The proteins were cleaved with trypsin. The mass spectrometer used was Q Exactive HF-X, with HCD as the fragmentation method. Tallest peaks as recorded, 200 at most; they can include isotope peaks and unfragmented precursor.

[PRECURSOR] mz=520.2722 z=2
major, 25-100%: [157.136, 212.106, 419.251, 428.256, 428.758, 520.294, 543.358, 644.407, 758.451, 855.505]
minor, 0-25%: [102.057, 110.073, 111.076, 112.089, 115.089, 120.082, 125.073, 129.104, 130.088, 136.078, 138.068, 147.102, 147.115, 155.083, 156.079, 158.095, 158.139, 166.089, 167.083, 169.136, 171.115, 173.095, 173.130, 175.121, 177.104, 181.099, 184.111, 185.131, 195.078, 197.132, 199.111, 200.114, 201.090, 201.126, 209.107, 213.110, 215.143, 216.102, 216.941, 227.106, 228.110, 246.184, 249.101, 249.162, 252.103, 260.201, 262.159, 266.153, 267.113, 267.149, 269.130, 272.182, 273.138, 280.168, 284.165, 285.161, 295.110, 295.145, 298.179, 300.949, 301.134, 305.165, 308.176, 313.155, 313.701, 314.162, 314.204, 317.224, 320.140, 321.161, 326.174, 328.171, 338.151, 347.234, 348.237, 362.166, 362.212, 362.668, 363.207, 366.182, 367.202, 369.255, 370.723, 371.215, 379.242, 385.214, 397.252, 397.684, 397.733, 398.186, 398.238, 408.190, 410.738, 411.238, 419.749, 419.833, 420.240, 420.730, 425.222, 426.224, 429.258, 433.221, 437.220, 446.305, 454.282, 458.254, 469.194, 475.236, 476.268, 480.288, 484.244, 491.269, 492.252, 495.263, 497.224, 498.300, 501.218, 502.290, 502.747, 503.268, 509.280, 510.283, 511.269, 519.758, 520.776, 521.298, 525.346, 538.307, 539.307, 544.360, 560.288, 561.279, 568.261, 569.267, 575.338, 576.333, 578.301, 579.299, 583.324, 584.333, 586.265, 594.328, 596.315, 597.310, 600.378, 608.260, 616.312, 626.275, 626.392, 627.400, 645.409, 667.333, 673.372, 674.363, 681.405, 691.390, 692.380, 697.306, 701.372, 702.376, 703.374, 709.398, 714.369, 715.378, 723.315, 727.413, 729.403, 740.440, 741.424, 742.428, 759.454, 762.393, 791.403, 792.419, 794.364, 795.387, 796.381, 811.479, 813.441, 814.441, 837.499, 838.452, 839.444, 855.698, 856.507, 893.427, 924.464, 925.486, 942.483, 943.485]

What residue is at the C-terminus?
The residue is lysine (K).

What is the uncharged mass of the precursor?
Using (m/z − 1.00728) × 2, the mass is 1038.530 Da.

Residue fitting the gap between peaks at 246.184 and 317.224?
Between the peaks lies a gap of 71.040, matching alanine (A), for which the residue mass is 71.037.

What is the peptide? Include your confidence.
PEVMEHAVK (confident)

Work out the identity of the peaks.
102.057  E immonium
110.073  H immonium
111.076  H immonium iso1
129.104  y1-H2O
130.088  y1-NH3
147.115  y1
199.111  a2
200.114  a2 iso1
227.106  b2
228.110  b2 iso1
246.184  y2
298.179  a3
317.224  y3
326.174  b3
362.166  b6²⁺
362.668  b6²⁺ iso1
397.684  b7²⁺
398.186  b7²⁺ iso1
454.282  y4
511.269  p-H2O²⁺
583.324  y5
586.265  b5
714.369  y6
715.378  y6 iso1
723.315  b6
794.364  b7
813.441  y7
814.441  y7 iso1
893.427  b8
924.464  y8-H2O
942.483  y8
943.485  y8 iso1

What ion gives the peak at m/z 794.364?
m/z 794.364 is due to b7, that is, the first 7 residues (PEVMEHA), charge 1+.